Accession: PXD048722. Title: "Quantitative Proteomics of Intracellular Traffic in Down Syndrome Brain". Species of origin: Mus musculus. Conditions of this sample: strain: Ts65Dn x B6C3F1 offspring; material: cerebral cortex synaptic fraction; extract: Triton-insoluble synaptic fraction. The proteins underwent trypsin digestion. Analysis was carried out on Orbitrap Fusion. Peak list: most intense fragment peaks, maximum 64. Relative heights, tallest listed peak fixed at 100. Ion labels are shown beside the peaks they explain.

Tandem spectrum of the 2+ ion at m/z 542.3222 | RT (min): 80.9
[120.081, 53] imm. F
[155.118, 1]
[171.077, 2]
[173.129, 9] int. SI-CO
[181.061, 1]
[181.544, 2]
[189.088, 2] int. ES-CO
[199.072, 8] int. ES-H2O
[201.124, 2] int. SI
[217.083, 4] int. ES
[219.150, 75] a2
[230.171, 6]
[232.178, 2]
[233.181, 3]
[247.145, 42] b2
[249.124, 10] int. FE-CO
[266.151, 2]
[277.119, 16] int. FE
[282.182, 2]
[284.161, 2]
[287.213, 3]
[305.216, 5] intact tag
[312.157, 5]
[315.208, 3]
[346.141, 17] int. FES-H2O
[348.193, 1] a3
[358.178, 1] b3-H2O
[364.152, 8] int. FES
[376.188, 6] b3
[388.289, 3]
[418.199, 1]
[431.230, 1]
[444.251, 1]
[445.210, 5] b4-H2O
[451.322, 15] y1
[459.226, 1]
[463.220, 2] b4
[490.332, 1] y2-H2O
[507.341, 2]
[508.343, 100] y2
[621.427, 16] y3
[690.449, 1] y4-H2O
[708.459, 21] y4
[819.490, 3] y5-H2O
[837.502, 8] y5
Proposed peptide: VFESIGK(tmtpro)
Estimated confidence: firm, 99%
Modifications: a TMTpro tag on K7 | Formula: C44[13C]7H83N9[15N]2O14 | Precursor error: +0.2 ppm | Cleavages seen: 5 of 6 | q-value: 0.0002